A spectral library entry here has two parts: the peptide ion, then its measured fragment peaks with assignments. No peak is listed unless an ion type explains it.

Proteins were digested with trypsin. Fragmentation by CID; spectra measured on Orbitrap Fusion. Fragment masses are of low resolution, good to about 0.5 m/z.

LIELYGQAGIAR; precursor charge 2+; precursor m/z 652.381
mz=199.09 RelativeIntensity=113 ion=a2 / mz=227.22 RelativeIntensity=187 ion=b2 / mz=246.12 RelativeIntensity=127 ion=y2 / mz=356.12 RelativeIntensity=289 ion=b3 / mz=359.32 RelativeIntensity=106 ion=y3 /
mz=416.33 RelativeIntensity=338 ion=y4 / mz=469.30 RelativeIntensity=359 ion=b4 / mz=487.33 RelativeIntensity=264 ion=y5 / mz=539.48 RelativeIntensity=376 ion=y10(2+) / mz=604.31 RelativeIntensity=206 ion=a5 /
mz=615.37 RelativeIntensity=218 ion=y6 / mz=632.34 RelativeIntensity=585 ion=b5 / mz=633.50 RelativeIntensity=245 ion=b5 13C / mz=643.55 RelativeIntensity=389 ion=p-H2O(2+) / mz=672.42 RelativeIntensity=999 ion=y7 /
mz=673.35 RelativeIntensity=384 ion=y7 13C / mz=835.46 RelativeIntensity=844 ion=y8 / mz=836.46 RelativeIntensity=357 ion=y8 13C / mz=888.52 RelativeIntensity=114 ion=b8 / mz=945.54 RelativeIntensity=147 ion=b9 /
mz=948.59 RelativeIntensity=270 ion=y9 / mz=949.64 RelativeIntensity=182 ion=y9 13C / mz=1058.58 RelativeIntensity=152 ion=b10 / mz=1077.56 RelativeIntensity=315 ion=y10 / mz=1078.50 RelativeIntensity=160 ion=y10 13C
Estimated confidence: high, 99%

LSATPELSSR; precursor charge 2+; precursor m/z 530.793
mz=201.19 RelativeIntensity=61 ion=b2 / mz=254.10 RelativeIntensity=49 ion=b3-H2O / mz=344.83 RelativeIntensity=132 ion=y6(2+) / mz=349.17 RelativeIntensity=40 ion=y3 / mz=355.15 RelativeIntensity=218 ion=b4-H2O /
mz=373.16 RelativeIntensity=345 ion=b4 / mz=374.19 RelativeIntensity=45 ion=b4 13C / mz=521.87 RelativeIntensity=999 ion=p-H2O(2+) / mz=688.36 RelativeIntensity=897 ion=y6 / mz=689.35 RelativeIntensity=273 ion=y6 13C /
mz=694.35 RelativeIntensity=41 ion=b7-H2O / mz=789.49 RelativeIntensity=100 ion=y7 / mz=790.38 RelativeIntensity=46 ion=y7 13C / mz=860.45 RelativeIntensity=193 ion=y8 / mz=861.50 RelativeIntensity=102 ion=y8 13C /
mz=947.57 RelativeIntensity=42 ion=y9
Estimated confidence: high, 99%

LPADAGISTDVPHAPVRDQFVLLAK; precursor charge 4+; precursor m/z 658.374
mz=498.91 RelativeIntensity=358 ion=y13(3+) / mz=531.10 RelativeIntensity=509 ion=y14(3+) / mz=564.34 RelativeIntensity=999 ion=y15(3+) / mz=638.43 RelativeIntensity=181 ion=b7 / mz=643.64 RelativeIntensity=523 ion=y11(2+) /
mz=648.02 RelativeIntensity=259 ion=b19(3+) / mz=679.21 RelativeIntensity=259 ion=y12(2+) / mz=721.89 RelativeIntensity=229 ion=b15(2+) or y20(3+) / mz=745.74 RelativeIntensity=249 ion=y21(3+) / mz=796.00 RelativeIntensity=523 ion=y14(2+) /
mz=807.69 RelativeIntensity=416 ion=y23(3+) / mz=941.48 RelativeIntensity=273 ion=b10 / mz=997.31 RelativeIntensity=378 ion=y18(2+)
Estimated confidence: high, 99%